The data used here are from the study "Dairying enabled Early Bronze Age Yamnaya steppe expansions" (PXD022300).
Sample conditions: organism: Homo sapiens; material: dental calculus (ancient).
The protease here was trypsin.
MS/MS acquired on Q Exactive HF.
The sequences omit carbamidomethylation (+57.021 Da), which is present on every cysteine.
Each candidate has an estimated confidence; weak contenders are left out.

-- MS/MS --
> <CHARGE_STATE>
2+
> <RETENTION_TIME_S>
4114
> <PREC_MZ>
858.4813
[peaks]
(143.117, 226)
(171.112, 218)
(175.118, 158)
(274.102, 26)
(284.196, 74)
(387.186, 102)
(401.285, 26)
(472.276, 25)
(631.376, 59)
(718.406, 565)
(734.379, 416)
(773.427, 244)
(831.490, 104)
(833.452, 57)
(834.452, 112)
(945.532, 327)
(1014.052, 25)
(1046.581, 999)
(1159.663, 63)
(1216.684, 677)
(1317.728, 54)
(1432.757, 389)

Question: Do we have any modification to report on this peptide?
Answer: Negative.

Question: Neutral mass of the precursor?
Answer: Neutral mass = 2 × (m/z − 1.00728) = 1714.948 Da.

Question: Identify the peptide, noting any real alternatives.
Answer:
1. GLLDTGITNISTELLR 99%

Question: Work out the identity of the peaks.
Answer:
m/z 143.117: a2+
m/z 171.112: b2+
m/z 175.118: y1+
m/z 274.102: internal DTG
m/z 284.196: b3+
m/z 387.186: internal LDTG
m/z 401.285: y3+
m/z 631.376: y5+
m/z 718.406: y6+
m/z 773.427: y14++
m/z 831.490: y7+
m/z 945.532: y8+
m/z 1046.581: y9+
m/z 1159.663: y10+
m/z 1216.684: y11+
m/z 1317.728: y12+
m/z 1432.757: y13+

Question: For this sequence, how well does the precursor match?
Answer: Taking 858.4805 as the calculated m/z, the error equals +0.9 ppm.

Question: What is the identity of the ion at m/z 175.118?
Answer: The ion observed at m/z 175.118 is y1+. It represents the last residue (R), charge 1+.

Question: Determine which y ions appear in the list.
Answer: y1, y3, y5, y6, y7, y8, y9, y10, y11, y12, y13 and y14.